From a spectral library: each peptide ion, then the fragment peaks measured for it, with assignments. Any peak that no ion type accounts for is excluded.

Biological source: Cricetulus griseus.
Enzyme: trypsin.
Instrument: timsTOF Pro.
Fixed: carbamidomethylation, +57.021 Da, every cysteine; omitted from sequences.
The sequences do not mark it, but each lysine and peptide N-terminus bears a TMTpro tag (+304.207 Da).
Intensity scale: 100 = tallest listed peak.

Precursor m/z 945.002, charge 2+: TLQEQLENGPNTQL
242.152 14 (y2-H2O)
572.306 21 (y5)
629.329 19 (y6)
647.404 8 (b3)
776.444 51 (b4)
854.400 8 (y8-H2O)
886.493 8 (b5-H2O)
904.503 100 (b5)
999.570 8 (b6-H2O)
1017.591 92 (b6)
1146.636 32 (b7)
1260.681 30 (b8)
1317.708 60 (b9)
1629.850 22 (b12)
Conf.: 0.99

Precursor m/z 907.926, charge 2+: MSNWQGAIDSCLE
148.061 13 (y1)
159.093 100 (imm. W)
508.210 6 (y4)
619.322 9 (b3-H2O)
637.327 10 (b3)
736.319 6 (y6)
823.406 31 (b4)
951.467 50 (b5)
974.430 8 (y9-H2O)
992.423 6 (y9)
1008.491 68 (b6)
1079.529 71 (b7)
1192.611 14 (b8)
1307.638 7 (b9)
Conf.: 0.99

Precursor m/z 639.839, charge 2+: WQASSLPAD
159.093 30 (imm. W)
205.085 7 (y2)
302.135 25 (y3)
463.298 11 (a1)
491.289 19 (b1)
602.330 10 (b2-NH3)
619.351 62 (b2)
690.386 44 (b3)
759.402 7 (b4-H2O)
777.419 38 (b4)
846.442 80 (b5-H2O)
864.455 100 (b5)
959.529 9 (b6-H2O)
977.525 30 (b6)
Conf.: 0.90

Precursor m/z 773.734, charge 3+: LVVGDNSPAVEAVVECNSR
175.121 29 (y1)
390.305 17 (a1)
397.207 19 (internal-PAVE)
418.302 9 (b1)
517.369 44 (b2)
519.195 9 (y4-NH3)
536.224 29 (y4)
616.440 32 (b3)
665.263 59 (y5)
673.452 22 (b4)
764.336 62 (y6)
788.484 48 (b5)
863.408 40 (y7)
902.528 24 (b6)
934.444 19 (y8)
971.543 18 (b7-H2O)
989.559 100 (b7)
1063.487 86 (y9)
1162.549 23 (y10)
1330.641 29 (y12)
Conf.: 0.99

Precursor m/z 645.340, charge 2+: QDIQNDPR
112.087 10 (imm. R-NH3)
175.120 100 (y1)
255.146 6 (y2-NH3)
272.171 56 (y2)
370.170 3 (y3-NH3)
433.272 6 (b1)
548.298 17 (b2)
633.389 6 (a3)
661.388 15 (b3)
742.380 8 (y6)
789.443 2 (b4)
903.475 3 (b5)
1018.510 19 (b6)
1115.553 4 (b7)
Conf.: 0.99